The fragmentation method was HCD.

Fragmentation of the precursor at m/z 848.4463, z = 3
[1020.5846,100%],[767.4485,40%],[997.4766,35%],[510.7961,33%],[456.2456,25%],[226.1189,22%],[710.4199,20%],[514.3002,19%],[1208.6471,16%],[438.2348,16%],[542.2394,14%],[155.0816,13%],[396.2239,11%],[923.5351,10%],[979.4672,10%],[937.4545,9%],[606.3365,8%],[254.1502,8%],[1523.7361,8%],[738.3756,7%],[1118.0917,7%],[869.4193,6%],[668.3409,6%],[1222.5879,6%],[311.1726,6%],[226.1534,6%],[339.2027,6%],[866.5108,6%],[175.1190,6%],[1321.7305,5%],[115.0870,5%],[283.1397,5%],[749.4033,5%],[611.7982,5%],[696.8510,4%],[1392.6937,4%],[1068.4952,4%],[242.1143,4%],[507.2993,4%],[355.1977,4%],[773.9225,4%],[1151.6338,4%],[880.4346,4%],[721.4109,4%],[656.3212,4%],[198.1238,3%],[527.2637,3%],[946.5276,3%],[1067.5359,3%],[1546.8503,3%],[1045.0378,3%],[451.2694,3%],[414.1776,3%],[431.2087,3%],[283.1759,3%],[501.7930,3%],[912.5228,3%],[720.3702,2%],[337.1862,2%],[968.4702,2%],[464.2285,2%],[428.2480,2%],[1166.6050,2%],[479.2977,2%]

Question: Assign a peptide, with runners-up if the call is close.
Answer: PGSLTPGGAMQPQLGMPGVGPVPLER
Match confidence: very high
Not ruled out: none found

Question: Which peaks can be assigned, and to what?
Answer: {"1020.58": "y10", "767.45": "y7", "997.48": "b11", "510.80": "y10 2+", "456.25": "b5", "226.12": "internal QP", "710.42": "y6", "514.30": "y4", "1208.65": "y12", "438.23": "b5-H2O", "542.24": "internal PGGAMQ", "155.08": "b2", "396.22": "internal PQLG", "923.54": "y9", "979.47": "b11-H2O", "254.15": "internal PGV", "1523.74": "b16", "738.38": "b9", "869.42": "b10", "1222.59": "b13", "311.17": "internal PGVG", "339.20": "internal PQL", "866.51": "y8", "175.12": "y1", "1321.73": "y13", "283.14": "internal PGGA", "1392.69": "b15", "242.11": "b3", "355.20": "b4", "773.92": "y15 2+", "1151.63": "y11", "198.12": "internal QP-CO", "527.26": "internal PQLGM", "1546.85": "y15", "414.18": "internal PGGAM", "501.79": "y10-H2O 2+", "720.37": "b9-H2O", "337.19": "b4-H2O", "428.25": "a5"}

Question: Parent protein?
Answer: Cleavage stimulation factor subunit 2 tau variant (CSTF2T, Q9H0L4), residues 277 to 302.

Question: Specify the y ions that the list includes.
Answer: y1, y4, y6, y7, y8, y9, y10, y11, y12, y13 and y15.